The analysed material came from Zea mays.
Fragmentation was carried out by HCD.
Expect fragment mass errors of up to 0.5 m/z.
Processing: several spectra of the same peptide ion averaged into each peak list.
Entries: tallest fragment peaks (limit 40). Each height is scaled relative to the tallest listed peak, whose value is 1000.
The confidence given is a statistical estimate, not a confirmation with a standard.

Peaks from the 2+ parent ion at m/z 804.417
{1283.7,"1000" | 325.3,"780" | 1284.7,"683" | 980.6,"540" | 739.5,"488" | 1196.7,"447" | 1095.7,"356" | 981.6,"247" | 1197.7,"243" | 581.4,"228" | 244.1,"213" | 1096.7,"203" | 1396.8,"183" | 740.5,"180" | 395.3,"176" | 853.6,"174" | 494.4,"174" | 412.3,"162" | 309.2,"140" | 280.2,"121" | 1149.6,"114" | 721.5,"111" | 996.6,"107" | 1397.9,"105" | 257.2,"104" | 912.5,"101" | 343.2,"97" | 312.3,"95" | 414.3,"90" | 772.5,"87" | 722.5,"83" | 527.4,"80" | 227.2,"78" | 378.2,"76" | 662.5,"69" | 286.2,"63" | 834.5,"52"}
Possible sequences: {"NPISTDGALASSSLFK": 0.99}
Mods: none
Elemental formula: C70H114N18O25
Calculated monoisotopic mass: 1606.8203 Da
Matched intensity: 78%
Cleavages seen: 8 of 15
Order not fixed by the main ion series: N1-P2, G7-L9, A10-S11, S13-K16
Interpreted peaks: 325.3 -> b3 | 395.3 -> b4-NH3 | 412.3 -> b4 | 494.4 -> y4 | 581.4 -> y5 | 721.5 -> y7-H2O | 739.5 -> y7 | 740.5 -> y7 isotope | 834.5 -> y8-H2O | 912.5 -> a10 | 980.6 -> y10 | 981.6 -> y10 isotope | 1095.7 -> y11 | 1096.7 -> y11 isotope | 1196.7 -> y12 | 1197.7 -> y12 isotope | 1283.7 -> y13 | 1284.7 -> y13 isotope | 1396.8 -> y14 | 1397.9 -> y14 isotope